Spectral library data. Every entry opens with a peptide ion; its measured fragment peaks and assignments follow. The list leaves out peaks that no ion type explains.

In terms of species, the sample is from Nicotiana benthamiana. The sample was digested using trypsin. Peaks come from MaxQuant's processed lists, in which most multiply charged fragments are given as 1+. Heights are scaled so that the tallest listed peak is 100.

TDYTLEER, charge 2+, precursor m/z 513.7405
102.055(6) immonium E
112.087(3) immonium R-NH3
136.076(80) immonium Y
158.092(4) y1-NH3
175.119(25) y1
189.087(30) a2
199.072(3) b2-H2O
215.139(3) int TL
217.082(49) b2
243.134(4) int LE
304.162(21) y2
362.135(3) b3-H2O
380.143(5) b3
433.204(19) y3
454.212(3) y7-H2O^2+
504.736(4) parent-H2O^2+
546.288(45) y4
629.321(3) y5-H2O
647.335(78) y5
792.387(11) y6-H2O
810.398(100) y6
925.424(25) y7
Estimated probability: 99%

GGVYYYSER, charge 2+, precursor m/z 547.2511
102.055(4) immonium E
136.076(54) immonium Y
175.119(39) y1
186.124(5) a3
214.119(26) b3
235.144(6) int VY-CO
263.140(2) int VY
286.151(11) y2-H2O
299.139(17) int YY-CO
327.134(7) int YY
349.187(8) a4
373.187(8) y3-H2O
377.182(5) b4
391.194(15) y3
440.694(3) y6^2+
554.256(62) y4
717.319(94) y5
880.383(100) y6
Estimated probability: 99%

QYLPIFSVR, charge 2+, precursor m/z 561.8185
101.071(2) a1
120.081(9) immonium F
136.076(5) immonium Y
175.119(5) y1
183.149(7) int LP-CO
211.144(4) int LP
264.134(13) a2
274.118(15) b2-H2O
275.102(2) b2-NH3
292.129(10) b2
361.219(3) y3
387.202(7) b3-H2O
405.213(10) b3
508.288(13) y4
621.371(5) y5
701.396(1) y6-NH3
718.424(100) y6
831.508(27) y7
994.570(3) y8
Estimated probability: 99%

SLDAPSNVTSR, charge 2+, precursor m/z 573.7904
158.093(3) y1-NH3
173.128(50) a2
175.119(29) y1
201.123(26) b2
316.150(38) b3
363.200(4) y3
387.187(3) b4
416.221(3) y8^2+
576.310(3) y5
663.344(8) y6
742.378(4) y7-H2O
760.394(100) y7
831.432(21) y8
946.458(49) y9
Estimated probability: 99%